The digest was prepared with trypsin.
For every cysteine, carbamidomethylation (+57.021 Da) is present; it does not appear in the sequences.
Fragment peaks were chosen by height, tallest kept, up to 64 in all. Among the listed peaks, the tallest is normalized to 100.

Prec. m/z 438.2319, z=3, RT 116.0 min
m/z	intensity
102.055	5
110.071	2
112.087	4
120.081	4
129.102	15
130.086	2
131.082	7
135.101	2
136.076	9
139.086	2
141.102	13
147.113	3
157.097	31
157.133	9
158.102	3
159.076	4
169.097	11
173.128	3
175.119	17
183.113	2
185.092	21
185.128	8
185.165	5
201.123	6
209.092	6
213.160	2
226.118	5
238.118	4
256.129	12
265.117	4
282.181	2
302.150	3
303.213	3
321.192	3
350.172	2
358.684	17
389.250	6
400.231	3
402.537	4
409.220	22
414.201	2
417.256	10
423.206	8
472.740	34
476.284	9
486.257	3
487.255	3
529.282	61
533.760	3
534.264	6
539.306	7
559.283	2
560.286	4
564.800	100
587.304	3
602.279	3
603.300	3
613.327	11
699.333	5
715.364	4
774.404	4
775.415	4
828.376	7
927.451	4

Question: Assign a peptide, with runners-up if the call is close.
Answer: SPALVECPQRR
Estimated confidence: very strong, 99%

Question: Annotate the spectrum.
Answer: imm. E = 102.055; imm. R-NH3 = 112.087; internal PA-CO = 141.102; a2 = 157.097; internal AL-CO = 157.133; a2 isotope = 158.102; internal PA = 169.097; y1 = 175.119; b2 = 185.092; internal AL = 185.128; internal LV-CO = 185.165; internal LV = 213.160; internal PQ = 226.118; b3-H2O = 238.118; b3 = 256.129; internal PAL = 282.181; y5-NH3++ = 350.172; y5++ = 358.684; y10+++ = 409.220; y6-H2O++ = 414.201; y6++ = 423.206; y7++ = 472.740; y8++ = 529.282; y4-NH3 = 539.306; y9++ = 564.800; y10++ = 613.327; y5-NH3 = 699.333; y6-NH3 = 828.376; y7-NH3 = 927.451